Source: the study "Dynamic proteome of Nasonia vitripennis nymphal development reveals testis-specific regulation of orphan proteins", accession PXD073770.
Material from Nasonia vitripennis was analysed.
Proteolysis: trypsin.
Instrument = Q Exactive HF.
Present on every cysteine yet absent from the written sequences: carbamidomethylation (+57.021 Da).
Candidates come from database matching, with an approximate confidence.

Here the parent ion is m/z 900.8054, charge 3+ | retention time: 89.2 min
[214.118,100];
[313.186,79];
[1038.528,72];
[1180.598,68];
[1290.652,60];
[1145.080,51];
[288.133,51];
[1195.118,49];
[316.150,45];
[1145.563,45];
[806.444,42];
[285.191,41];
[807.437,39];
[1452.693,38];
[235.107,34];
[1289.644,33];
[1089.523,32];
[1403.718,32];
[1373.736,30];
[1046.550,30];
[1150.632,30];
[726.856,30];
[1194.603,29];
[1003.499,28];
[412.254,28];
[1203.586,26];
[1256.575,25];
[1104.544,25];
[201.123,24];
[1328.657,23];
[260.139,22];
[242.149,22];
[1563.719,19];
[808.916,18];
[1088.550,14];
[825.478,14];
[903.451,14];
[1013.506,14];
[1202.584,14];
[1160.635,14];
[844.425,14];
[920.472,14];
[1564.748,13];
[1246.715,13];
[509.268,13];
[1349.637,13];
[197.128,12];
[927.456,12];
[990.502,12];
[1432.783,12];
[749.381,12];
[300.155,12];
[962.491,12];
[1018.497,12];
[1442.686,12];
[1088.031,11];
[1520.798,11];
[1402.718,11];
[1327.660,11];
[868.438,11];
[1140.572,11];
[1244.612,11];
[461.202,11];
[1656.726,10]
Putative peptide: GGVVVNVASIAGIVDFPYNPIYNATK + a sodium ion in place of a proton (+21.982 Da) (site open) (tentative, 40%)
Fragment assignments: 806.444 y7+; 920.472 y8+; 1180.598 y10+; 1327.660 y11+; 1563.719 y13+; 1038.528 y19++; 1145.080 y21++; 1194.603 y22++; 214.118 b3+; 313.186 b4+; 412.254 b5+; 1373.736 b15+; 1520.798 b16+; 903.451 y8-NH3+; 509.268 b6-NH3+; 285.191 a4+; 242.149 internal IAG